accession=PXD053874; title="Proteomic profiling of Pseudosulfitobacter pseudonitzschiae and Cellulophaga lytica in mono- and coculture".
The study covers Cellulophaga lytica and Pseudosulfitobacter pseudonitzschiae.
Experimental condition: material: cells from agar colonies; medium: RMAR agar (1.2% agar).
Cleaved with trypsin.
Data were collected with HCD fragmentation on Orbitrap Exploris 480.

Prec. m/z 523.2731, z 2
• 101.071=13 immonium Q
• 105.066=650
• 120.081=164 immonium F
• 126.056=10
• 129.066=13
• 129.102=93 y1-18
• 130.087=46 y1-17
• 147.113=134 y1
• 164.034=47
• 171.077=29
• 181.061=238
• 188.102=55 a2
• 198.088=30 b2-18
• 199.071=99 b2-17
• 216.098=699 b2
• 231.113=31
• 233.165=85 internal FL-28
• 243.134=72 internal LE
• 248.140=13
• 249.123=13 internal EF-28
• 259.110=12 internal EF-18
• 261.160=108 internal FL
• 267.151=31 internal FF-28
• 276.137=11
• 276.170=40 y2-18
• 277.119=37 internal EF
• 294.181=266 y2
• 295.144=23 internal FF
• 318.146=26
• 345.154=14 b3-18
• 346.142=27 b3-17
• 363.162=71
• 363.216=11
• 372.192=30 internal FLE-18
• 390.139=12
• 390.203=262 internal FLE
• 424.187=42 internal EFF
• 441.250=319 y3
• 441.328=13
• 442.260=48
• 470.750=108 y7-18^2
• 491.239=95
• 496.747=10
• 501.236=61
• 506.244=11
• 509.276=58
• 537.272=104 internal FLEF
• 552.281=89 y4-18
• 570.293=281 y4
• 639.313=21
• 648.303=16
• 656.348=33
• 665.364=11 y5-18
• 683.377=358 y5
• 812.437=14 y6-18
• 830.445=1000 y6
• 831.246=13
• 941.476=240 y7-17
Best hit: SQFLEFFK (confident)
Chemical formula: C52H72N10O13; Protein match: Alanine--tRNA ligase (alaS, F0RBR1); Taxon: Cellulophaga lytica; Residues whose order the peaks leave open: S1-Q2